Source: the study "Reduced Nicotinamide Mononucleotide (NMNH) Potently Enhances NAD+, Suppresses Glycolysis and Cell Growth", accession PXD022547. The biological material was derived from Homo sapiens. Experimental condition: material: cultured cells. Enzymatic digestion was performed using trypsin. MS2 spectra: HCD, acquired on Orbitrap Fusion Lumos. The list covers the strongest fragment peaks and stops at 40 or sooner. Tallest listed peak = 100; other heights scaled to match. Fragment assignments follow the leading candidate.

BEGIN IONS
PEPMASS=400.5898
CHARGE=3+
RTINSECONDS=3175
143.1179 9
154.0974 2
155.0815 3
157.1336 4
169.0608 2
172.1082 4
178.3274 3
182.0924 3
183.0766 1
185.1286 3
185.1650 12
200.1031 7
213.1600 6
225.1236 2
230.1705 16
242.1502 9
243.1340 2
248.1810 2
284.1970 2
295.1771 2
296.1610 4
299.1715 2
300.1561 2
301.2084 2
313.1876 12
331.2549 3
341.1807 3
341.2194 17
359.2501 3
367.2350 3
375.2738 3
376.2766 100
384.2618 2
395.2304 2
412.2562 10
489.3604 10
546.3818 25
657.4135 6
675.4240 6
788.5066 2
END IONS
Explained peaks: 376.2766 is y1, 489.3604 is y2, 546.3818 is y3, 675.4240 is y4, 788.5066 is y5, 213.1600 is b2, 341.2194 is b3, 412.2562 is b4, 359.2501 is y1-NH3, 657.4135 is y4-H2O, 395.2304 is b4-NH3, 185.1650 is a2, 384.2618 is a4, 157.1336 is int AL-CO, 172.1082 is int QA-CO, 185.1286 is int AL, 200.1031 is int QA, 225.1236 is int LE-H2O, 242.1502 is int LQ, 243.1340 is int LE, 300.1561 is int LEG, 313.1876 is int LQA, 230.1705 is intact tag
Top hit: VLQALEGLK[TMT6plex]
Certainty: confident, 99%
Mods: a TMT 6/10/11-plex tag on K9
Elemental formula: C52[13C]4H99N12[15N]O15
Calculated monoisotopic mass: 1198.7488 Da
Source protein: Small ribosomal subunit protein eS19 (RPS19, P39019)
Protein's organism: Homo sapiens
Neutral mass: 1198.748 Da
Order not fixed by the main ion series: V1-L2